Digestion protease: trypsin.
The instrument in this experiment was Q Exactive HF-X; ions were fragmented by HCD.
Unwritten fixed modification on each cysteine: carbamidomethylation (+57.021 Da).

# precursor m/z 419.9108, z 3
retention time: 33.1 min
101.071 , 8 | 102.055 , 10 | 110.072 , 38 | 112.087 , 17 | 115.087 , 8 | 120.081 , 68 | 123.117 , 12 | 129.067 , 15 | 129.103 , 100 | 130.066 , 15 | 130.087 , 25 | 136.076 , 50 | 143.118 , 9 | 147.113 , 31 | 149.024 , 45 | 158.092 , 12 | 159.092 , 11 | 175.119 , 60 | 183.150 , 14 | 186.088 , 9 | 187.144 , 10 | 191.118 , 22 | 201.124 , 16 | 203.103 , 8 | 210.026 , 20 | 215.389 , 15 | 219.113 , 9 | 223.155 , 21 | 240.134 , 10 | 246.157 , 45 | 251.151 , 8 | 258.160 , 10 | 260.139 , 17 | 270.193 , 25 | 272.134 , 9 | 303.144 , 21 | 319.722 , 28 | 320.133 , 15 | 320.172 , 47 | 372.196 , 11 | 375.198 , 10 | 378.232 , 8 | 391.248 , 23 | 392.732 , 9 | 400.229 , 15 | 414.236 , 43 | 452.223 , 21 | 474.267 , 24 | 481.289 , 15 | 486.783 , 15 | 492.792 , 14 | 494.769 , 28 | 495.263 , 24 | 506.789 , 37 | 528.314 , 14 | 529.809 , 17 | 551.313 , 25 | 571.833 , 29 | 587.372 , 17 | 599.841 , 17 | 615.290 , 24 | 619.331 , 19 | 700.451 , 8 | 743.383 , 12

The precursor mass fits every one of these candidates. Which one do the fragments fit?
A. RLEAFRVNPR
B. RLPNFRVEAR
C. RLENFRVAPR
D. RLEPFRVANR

B, sequence RLPNFRVEAR.

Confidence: secure, 99%
Labelled peaks: 102.055 (imm(E)), 112.087 (imm(R-NH3)), 120.081 (imm(F)), 158.092 (y1-NH3), 175.119 (y1), 246.157 (y2), 270.193 (b2), 375.198 (y3), 392.732 (b6++), 414.236 (prec-NH3+++), 474.267 (y4), 481.289 (b4), 494.769 (y8++), 506.789 (b8++), 551.313 (y9++), 743.383 (int PNFRVE)